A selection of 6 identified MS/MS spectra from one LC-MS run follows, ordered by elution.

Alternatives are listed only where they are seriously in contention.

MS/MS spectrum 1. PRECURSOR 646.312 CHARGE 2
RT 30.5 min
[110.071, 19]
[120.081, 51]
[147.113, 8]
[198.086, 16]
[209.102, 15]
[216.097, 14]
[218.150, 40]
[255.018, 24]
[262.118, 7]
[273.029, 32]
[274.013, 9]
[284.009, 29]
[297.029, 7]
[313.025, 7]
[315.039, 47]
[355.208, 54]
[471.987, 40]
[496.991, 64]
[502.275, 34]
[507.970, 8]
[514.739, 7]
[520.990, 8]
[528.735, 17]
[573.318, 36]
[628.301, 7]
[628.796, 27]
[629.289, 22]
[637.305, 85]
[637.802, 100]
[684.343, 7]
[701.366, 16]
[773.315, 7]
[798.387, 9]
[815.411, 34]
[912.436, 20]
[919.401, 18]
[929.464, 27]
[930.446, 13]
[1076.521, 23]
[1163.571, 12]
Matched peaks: 147.11 (y1); 218.15 (y2); 355.21 (y3); 502.28 (y4); 573.32 (y5); 701.37 (y6); 815.41 (y7); 929.46 (y8); 1076.52 (y9); 1163.57 (y10); 216.10 (b2); 684.34 (y6-NH3); 798.39 (y7-NH3); 912.44 (y8-NH3); 198.09 (b2-H2O); 773.32 (b7-NH3); 919.40 (b8-H2O); 528.74 (b9-H2O++); 637.31 (p-H2O++); 637.80 (p-NH3++); 209.10 (internal-HA); 262.12 (internal-FN); 110.07 (imm. H); 120.08 (imm. F)
Possible identities: {"QSFNNQAFHAK": "99%"}
Matched intensity: 66%
Protein: Serine/threonine-protein phosphatase 4 regulatory subunit 4 (PPP4R4, Q6NUP7)
Taxon: Homo sapiens
Order taken from the database: none

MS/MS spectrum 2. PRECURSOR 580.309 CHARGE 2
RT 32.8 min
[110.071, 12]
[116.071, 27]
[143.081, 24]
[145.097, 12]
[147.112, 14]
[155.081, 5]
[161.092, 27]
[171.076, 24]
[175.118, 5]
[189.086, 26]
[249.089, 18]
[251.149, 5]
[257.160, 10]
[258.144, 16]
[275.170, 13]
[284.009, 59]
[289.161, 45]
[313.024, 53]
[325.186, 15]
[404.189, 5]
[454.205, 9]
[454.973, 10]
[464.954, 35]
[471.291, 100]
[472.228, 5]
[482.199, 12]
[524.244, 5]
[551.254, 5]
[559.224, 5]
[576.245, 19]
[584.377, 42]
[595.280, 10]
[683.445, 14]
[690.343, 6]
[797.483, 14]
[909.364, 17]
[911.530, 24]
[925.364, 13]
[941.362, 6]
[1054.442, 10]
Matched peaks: 147.11 (y1); 275.17 (y2); 471.29 (y4); 584.38 (y5); 683.45 (y6); 797.48 (y7); 911.53 (y8); 249.09 (b2); 576.25 (b5); 257.16 (y2-H2O); 258.14 (y2-NH3); 559.22 (b5-NH3); 325.19 (internal-PVQ)
Possible identities: {"M[+15.9949]TNNVLPVQK": "99%"}
Matched intensity: 39%
Protein: Serine/threonine-protein phosphatase 4 regulatory subunit 4 (PPP4R4, Q6NUP7)
Taxon: Homo sapiens
Order taken from the database: M1-T2, P7-V8

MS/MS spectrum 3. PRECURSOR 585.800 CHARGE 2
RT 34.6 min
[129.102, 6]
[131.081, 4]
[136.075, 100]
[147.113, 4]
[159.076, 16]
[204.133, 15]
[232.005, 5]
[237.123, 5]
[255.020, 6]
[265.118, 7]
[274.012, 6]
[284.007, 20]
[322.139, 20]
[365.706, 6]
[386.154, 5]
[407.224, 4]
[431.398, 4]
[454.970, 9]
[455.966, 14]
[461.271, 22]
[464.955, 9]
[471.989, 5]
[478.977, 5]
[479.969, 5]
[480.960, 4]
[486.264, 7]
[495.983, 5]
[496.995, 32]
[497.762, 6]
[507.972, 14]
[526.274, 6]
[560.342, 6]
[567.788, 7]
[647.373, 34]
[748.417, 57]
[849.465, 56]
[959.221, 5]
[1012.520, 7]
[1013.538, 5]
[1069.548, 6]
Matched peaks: 147.11 (y1); 204.13 (y2); 461.27 (y5); 560.34 (y6); 647.37 (y7); 748.42 (y8); 849.47 (y9); 1012.52 (y10); 1069.55 (y11); 159.08 (b2); 322.14 (b3); 129.10 (y1-H2O); 365.71 (y8-H2O++); 497.76 (y10-H2O++); 526.27 (y11-H2O++); 131.08 (a2); 237.12 (internal-YT-CO); 265.12 (internal-YT); 136.08 (imm. Y)
Possible identities: {"TGYTTSVSGLGK": "99%"}
Matched intensity: 69%
Protein: Serine/threonine-protein phosphatase 4 regulatory subunit 4 (PPP4R4, Q6NUP7)
Taxon: Homo sapiens
Order taken from the database: S8-L10

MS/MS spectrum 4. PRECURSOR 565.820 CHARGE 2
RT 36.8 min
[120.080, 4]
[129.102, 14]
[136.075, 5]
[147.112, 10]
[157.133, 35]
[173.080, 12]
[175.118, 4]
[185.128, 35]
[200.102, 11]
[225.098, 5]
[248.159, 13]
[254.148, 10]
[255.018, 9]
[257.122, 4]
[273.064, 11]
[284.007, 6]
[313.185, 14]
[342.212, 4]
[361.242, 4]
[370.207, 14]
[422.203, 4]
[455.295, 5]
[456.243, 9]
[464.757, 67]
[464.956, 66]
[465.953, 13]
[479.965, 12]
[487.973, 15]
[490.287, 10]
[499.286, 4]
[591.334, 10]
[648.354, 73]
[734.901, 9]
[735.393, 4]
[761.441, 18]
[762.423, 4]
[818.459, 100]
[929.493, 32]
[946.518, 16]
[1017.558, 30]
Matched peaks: 147.11 (y1); 248.16 (y2); 361.24 (y3); 490.29 (y4); 591.33 (y5); 648.35 (y6); 761.44 (y7); 818.46 (y8); 946.52 (y9); 1017.56 (y10); 185.13 (b2); 313.19 (b3); 370.21 (b4); 129.10 (y1-H2O); 929.49 (y9-NH3); 464.76 (y9-H2O++); 157.13 (a2); 342.21 (a4); 200.10 (internal-AQ); 257.12 (internal-AQG)
Possible identities: {"IAQGIGTELTK": "90%"}
Matched intensity: 71%
Protein: Serine/threonine-protein phosphatase 4 regulatory subunit 4 (PPP4R4, Q6NUP7)
Taxon: Homo sapiens
Order taken from the database: none

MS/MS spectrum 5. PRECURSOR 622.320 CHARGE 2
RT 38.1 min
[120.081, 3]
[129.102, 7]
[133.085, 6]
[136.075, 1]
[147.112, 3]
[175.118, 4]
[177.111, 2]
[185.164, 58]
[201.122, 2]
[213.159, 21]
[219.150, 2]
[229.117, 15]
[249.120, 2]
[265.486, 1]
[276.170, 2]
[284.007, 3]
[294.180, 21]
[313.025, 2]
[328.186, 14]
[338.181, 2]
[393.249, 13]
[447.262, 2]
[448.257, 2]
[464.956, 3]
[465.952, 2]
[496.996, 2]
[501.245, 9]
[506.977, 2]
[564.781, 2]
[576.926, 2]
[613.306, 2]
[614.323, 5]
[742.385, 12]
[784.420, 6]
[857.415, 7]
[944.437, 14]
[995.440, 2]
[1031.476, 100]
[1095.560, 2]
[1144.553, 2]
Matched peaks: 175.12 (y1); 338.18 (y2); 501.25 (y3); 614.32 (y4); 742.39 (y5); 857.42 (y6); 944.44 (y7); 1031.48 (y8); 1144.55 (y9); 213.16 (b2); 185.16 (a2); 613.31 (p-H2O++); 201.12 (internal-IS); 136.08 (imm. Y)
Possible identities: {"VISSDQIYYR": "99%"}
Matched intensity: 66%
Protein: Serine/threonine-protein phosphatase 4 regulatory subunit 4 (PPP4R4, Q6NUP7)
Taxon: Homo sapiens
Order taken from the database: none

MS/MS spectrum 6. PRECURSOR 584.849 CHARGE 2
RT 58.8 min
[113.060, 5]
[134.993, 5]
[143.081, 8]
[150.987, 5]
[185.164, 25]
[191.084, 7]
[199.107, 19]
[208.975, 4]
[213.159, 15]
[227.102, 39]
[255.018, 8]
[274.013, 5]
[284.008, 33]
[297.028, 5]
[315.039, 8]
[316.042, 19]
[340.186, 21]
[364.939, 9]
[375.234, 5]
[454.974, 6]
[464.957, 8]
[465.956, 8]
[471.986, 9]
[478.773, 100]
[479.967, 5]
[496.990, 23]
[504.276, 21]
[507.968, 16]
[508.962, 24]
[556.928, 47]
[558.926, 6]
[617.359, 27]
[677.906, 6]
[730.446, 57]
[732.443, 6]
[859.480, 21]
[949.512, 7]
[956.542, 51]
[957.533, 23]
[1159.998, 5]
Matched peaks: 375.23 (y3); 504.28 (y4); 617.36 (y5); 730.45 (y6); 859.48 (y7); 956.54 (y8); 478.77 (y8++); 213.16 (b2); 185.16 (a2); 199.11 (internal-PE-CO); 227.10 (internal-PE); 340.19 (internal-LPE)
Possible identities: {"VLPELIELSR": "99%"}
Matched intensity: 55%
Protein: Serine/threonine-protein phosphatase 4 regulatory subunit 4 (PPP4R4, Q6NUP7)
Taxon: Homo sapiens
Order taken from the database: V1-L2, L8-R10

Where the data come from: Organism: Homo sapiens. Precursor fragmentation: HCD.